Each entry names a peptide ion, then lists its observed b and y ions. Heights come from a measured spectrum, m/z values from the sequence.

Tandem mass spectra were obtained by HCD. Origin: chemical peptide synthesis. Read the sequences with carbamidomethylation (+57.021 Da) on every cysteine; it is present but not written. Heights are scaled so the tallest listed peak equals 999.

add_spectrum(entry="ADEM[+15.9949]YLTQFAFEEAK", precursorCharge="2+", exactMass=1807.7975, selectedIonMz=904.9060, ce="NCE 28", peak_list=[
    (147.113, 80, "y(1)"),
    (187.071, 110, "b(2)"),
    (218.150, 170, "y(2)"),
    (316.114, 280, "b(3)"),
    (347.193, 150, "y(3)"),
    (463.149, 390, "b(4)"),
    (476.235, 230, "y(4)"),
    (623.304, 300, "y(5)"),
    (626.213, 270, "b(5)"),
    (694.341, 290, "y(6)"),
    (739.297, 130, "b(6)"),
    (747.353, 40, "y(12)^2"),
    (840.344, 50, "b(7)"),
    (841.409, 400, "y(7)"),
    (968.403, 30, "b(8)"),
    (969.468, 290, "y(8)"),
    (1070.515, 999, "y(9)"),
    (1115.471, 40, "b(9)"),
    (1183.599, 509, "y(10)"),
    (1186.509, 30, "b(10)"),
    (1346.663, 330, "y(11)"),
    (1493.698, 30, "y(12)")
])

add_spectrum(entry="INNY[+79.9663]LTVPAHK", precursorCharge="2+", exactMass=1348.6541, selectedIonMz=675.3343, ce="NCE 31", peak_list=[
    (147.113, 110, "y(1)"),
    (228.134, 150, "b(2)"),
    (284.172, 130, "y(2)"),
    (342.177, 80, "b(3)"),
    (355.209, 30, "y(3)"),
    (452.262, 999, "y(4)"),
    (504.749, 10, "y(8)^2"),
    (551.330, 130, "y(5)"),
    (561.771, 80, "y(9)^2"),
    (585.207, 130, "b(4)"),
    (618.792, 90, "y(10)^2"),
    (652.378, 210, "y(6)"),
    (698.291, 30, "b(5)"),
    (765.462, 190, "y(7)"),
    (799.339, 20, "b(6)"),
    (1008.491, 120, "y(8)"),
    (1122.534, 160, "y(9)"),
    (1236.577, 50, "y(10)")
])

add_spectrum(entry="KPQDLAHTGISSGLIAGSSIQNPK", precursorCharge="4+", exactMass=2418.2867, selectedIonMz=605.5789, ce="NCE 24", peak_list=[
    (147.113, 20, "y(1)"),
    (226.155, 10, "b(2)"),
    (244.166, 40, "y(2)"),
    (358.208, 50, "y(3)"),
    (387.211, 30, "y(7)^2"),
    (415.722, 20, "y(8)^2"),
    (451.241, 40, "y(9)^2"),
    (469.241, 20, "b(4)"),
    (486.267, 80, "y(4)"),
    (506.947, 30, "b(15)^3"),
    (507.783, 20, "y(10)^2"),
    (530.626, 50, "b(16)^3"),
    (531.291, 40, "b(10)^2"),
    (549.634, 50, "b(17)^3"),
    (574.807, 10, "b(11)^2"),
    (578.644, 20, "b(18)^3"),
    (599.351, 100, "y(5)"),
    (646.833, 280, "b(13)^2"),
    (686.383, 110, "y(6)"),
    (689.367, 150, "y(21)^3"),
    (703.375, 999, "b(14)^2"),
    (759.917, 370, "b(15)^2"),
    (773.415, 100, "y(7)"),
    (795.436, 60, "b(16)^2"),
    (823.947, 50, "b(17)^2"),
    (830.437, 330, "y(8)"),
    (867.463, 10, "b(18)^2"),
    (901.474, 170, "y(9)")
])

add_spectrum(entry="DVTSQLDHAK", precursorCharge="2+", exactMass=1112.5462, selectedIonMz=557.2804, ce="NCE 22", peak_list=[
    (147.113, 40, "y(1)"),
    (215.103, 340, "b(2)"),
    (218.150, 70, "y(2)"),
    (316.150, 170, "b(3)"),
    (355.209, 80, "y(3)"),
    (399.709, 60, "y(7)^2"),
    (450.233, 999, "y(8)^2"),
    (470.236, 140, "y(4)"),
    (499.767, 130, "y(9)^2"),
    (531.241, 40, "b(5)"),
    (583.320, 140, "y(5)"),
    (644.325, 50, "b(6)"),
    (711.378, 130, "y(6)"),
    (759.352, 10, "b(7)"),
    (798.410, 340, "y(7)"),
    (896.411, 60, "b(8)"),
    (899.458, 659, "y(8)"),
    (967.448, 60, "b(9)")
])

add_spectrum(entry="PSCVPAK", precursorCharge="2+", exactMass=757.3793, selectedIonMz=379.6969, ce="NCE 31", peak_list=[
    (147.113, 400, "y(1)"),
    (185.092, 90, "b(2)"),
    (218.150, 130, "y(2)"),
    (315.203, 999, "y(3)"),
    (345.123, 170, "b(3)"),
    (414.271, 100, "y(4)"),
    (444.191, 230, "b(4)"),
    (541.244, 30, "b(5)"),
    (574.302, 110, "y(5)"),
    (661.334, 609, "y(6)")
])

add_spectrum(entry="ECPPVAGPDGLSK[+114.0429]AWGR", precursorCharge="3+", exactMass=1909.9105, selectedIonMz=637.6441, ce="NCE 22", peak_list=[
    (232.140, 10, "y(2)"),
    (290.081, 200, "b(2)"),
    (409.717, 20, "y(6)^2"),
    (418.220, 20, "y(3)"),
    (489.257, 20, "y(4)"),
    (494.770, 10, "y(8)^2"),
    (600.810, 20, "y(10)^2"),
    (629.320, 80, "y(11)^2"),
    (664.839, 90, "y(12)^2"),
    (714.373, 20, "y(13)^2"),
    (762.900, 130, "y(14)^2"),
    (811.426, 999, "y(15)^2"),
    (818.427, 20, "y(6)"),
    (988.532, 10, "y(8)")
])

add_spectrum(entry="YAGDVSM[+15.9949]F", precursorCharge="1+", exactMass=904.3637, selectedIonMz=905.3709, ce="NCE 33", peak_list=[
    (235.108, 390, "b(2)"),
    (292.129, 170, "b(3)"),
    (313.122, 490, "y(2)"),
    (400.154, 519, "y(3)"),
    (407.156, 999, "b(4)"),
    (499.222, 60, "y(4)"),
    (506.225, 160, "b(5)"),
    (593.257, 100, "b(6)"),
    (671.271, 30, "y(6)"),
    (740.292, 40, "b(7)")
])

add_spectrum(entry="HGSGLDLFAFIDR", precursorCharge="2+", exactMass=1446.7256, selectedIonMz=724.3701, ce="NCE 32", peak_list=[
    (175.119, 589, "y(1)"),
    (195.088, 969, "b(2)"),
    (282.120, 90, "b(3)"),
    (403.230, 60, "y(3)"),
    (452.225, 90, "b(5)"),
    (550.298, 140, "y(4)"),
    (567.252, 150, "b(6)"),
    (621.336, 110, "y(5)"),
    (680.336, 80, "b(7)"),
    (768.404, 220, "y(6)"),
    (827.405, 70, "b(8)"),
    (881.488, 450, "y(7)"),
    (898.442, 100, "b(9)"),
    (996.515, 310, "y(8)"),
    (1109.599, 70, "y(9)"),
    (1166.620, 180, "y(10)"),
    (1253.652, 599, "y(11)"),
    (1273.621, 80, "b(12)"),
    (1310.674, 999, "y(12)")
])

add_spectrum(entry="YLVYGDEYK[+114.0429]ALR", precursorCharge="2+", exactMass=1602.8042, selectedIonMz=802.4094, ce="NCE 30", peak_list=[
    (175.119, 80, "y(1)"),
    (277.155, 999, "b(2)"),
    (288.203, 40, "y(2)"),
    (359.240, 80, "y(3)"),
    (376.223, 230, "b(3)"),
    (504.759, 20, "y(7)^2"),
    (533.270, 40, "y(8)^2"),
    (601.378, 90, "y(4)"),
    (614.801, 220, "y(9)^2"),
    (664.336, 130, "y(10)^2"),
    (720.878, 30, "y(11)^2"),
    (764.441, 150, "y(5)"),
    (893.484, 160, "y(6)"),
    (1008.511, 160, "y(7)"),
    (1065.532, 879, "y(8)"),
    (1228.596, 969, "y(9)"),
    (1327.664, 410, "y(10)"),
    (1440.748, 20, "y(11)")
])

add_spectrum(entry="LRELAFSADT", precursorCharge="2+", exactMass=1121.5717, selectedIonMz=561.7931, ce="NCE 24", peak_list=[
    (120.066, 549, "y(1)"),
    (235.092, 999, "y(2)"),
    (270.192, 50, "b(2)"),
    (306.130, 90, "y(3)"),
    (365.716, 40, "b(6)^2"),
    (393.162, 200, "y(4)"),
    (399.235, 30, "b(3)"),
    (409.232, 210, "b(7)^2"),
    (444.751, 110, "b(8)^2"),
    (502.264, 589, "b(9)^2"),
    (512.319, 230, "b(4)"),
    (540.230, 130, "y(5)"),
    (583.356, 559, "b(5)"),
    (611.267, 30, "y(6)"),
    (730.425, 859, "b(6)"),
    (817.457, 420, "b(7)"),
    (888.494, 939, "b(8)"),
    (1003.521, 539, "b(9)")
])